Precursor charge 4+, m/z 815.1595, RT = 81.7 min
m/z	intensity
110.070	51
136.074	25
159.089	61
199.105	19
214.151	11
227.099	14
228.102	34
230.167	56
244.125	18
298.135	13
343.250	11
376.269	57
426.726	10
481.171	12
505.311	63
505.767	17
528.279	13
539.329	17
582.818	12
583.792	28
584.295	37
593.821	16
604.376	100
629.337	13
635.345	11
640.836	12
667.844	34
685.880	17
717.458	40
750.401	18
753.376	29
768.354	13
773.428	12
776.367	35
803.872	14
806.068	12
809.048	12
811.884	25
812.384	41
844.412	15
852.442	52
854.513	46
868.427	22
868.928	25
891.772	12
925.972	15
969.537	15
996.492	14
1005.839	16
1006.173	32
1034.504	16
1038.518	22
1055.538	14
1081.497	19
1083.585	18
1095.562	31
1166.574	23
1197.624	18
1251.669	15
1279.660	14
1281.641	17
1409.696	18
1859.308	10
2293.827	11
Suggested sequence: SGVPEALRGEVWQLLAGC(cam)HNNDHLVEK(tmt) (99%)
Molecular formula: C139[13C]4H226N41[15N]O43S
Theoretical neutral mass: 3256.6614 Da
Precursor mass error: -16.1 ppm
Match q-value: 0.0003
Protein: Rab GTPase-activating protein 1 (Rabgap1, A2AWA9)
Location: 560-586
Protein's organism: Mus musculus
Explained peaks:
y1 376.27
y2 505.31
y3 604.38
y4 717.46
y5 854.51
y6 969.54
y7 1083.59
y8 1197.62
y9^2 667.84
y11^2 776.37
y12^2 811.88
y13^2 868.43
y25^3 1038.52
b3 244.13
b10 996.49
b11 1095.56
b12 1281.64
b13 1409.70
b14-NH3^2 753.38
internal PE-CO 199.11
internal PE 227.10
internal PEA 298.14
internal HNND 481.17
H immonium 110.07
W immonium 159.09
whole tag 230.17
y12^2 iso1 812.38
y13^2 iso1 868.93

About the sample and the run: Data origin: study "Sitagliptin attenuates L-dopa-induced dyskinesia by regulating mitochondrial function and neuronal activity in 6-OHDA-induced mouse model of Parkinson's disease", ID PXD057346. The sample is from Mus musculus. Experimental condition: run type: fraction series; material: striatum; mixed conditions: vehicle + L-dopa and sitagliptin + L-dopa; fraction: fraction 03. Protease for the digest: trypsin. Acquired on Orbitrap Exploris 240 with HCD.